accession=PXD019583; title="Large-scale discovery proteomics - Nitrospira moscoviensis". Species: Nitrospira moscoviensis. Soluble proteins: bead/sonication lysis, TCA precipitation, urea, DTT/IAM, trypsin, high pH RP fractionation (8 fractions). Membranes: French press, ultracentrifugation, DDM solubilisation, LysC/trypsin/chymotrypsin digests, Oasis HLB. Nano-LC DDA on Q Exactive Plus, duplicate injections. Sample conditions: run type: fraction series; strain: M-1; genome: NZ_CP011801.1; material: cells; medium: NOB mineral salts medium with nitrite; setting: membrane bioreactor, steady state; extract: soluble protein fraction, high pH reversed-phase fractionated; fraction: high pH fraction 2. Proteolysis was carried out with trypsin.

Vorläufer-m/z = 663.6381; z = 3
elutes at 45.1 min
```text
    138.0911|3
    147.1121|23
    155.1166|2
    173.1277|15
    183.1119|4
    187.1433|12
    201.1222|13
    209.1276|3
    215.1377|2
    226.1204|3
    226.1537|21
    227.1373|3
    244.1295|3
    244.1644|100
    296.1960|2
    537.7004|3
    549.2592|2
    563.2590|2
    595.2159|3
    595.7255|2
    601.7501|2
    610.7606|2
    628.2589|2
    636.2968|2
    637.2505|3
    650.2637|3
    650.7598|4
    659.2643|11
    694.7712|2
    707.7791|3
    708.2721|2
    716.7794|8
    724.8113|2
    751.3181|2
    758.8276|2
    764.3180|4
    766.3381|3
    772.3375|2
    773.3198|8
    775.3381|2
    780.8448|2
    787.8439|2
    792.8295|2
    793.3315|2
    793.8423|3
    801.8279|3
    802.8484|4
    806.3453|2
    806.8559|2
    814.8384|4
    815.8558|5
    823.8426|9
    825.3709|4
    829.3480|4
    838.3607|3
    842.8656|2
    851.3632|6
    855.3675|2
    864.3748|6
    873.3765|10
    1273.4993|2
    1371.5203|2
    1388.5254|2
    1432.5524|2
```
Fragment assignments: y1 = 147.1121, a2 = 173.1277, b2-H2O = 183.1119, internal-TI-CO = 187.1433, b2 = 201.1222, internal-TI = 215.1377, y2-H2O = 226.1537, y2-NH3 = 227.1373, internal-DK = 244.1295, y2 = 244.1644, b3-H2O = 296.1960, b10++ = 563.2590, y6 = 636.2968, y14-NH3++ = 772.3375, y14++ = 780.8448, b15-H2O++ = 806.8559, b15++ = 815.8558, y15-H2O++ = 829.3480, y15++ = 838.3607, b16-H2O++ = 864.3748, b16++ = 873.3765
Candidate: VTIDKDNSTIVEGYGDPK with a calcium ion in place of two protons (+37.947 Da) (unlocalised) (40%)